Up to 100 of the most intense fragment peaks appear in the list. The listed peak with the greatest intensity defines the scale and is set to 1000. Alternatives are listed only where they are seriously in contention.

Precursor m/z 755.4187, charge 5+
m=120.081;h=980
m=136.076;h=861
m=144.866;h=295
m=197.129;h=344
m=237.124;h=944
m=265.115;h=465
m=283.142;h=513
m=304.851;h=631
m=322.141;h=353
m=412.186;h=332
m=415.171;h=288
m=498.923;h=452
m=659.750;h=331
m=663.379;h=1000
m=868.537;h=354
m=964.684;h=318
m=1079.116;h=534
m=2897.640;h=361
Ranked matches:
* EHGLLLIVDNTFYTPVLQRPLELGADIVIHSATK, probability 0.60
Neutral mass: 3772.057 Da
Ions assigned: 868.537: y(8), 1079.116: y(20)(2+), 663.379: b(6), 412.186: internal-TFY, 120.081: imm(F), 136.076: imm(Y)

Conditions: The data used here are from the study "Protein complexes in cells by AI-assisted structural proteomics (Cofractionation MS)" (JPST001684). The origin of the sample is Bacillus subtilis subsp. subtilis str. 168. Digestion enzyme: trypsin. Measured on Q Exactive.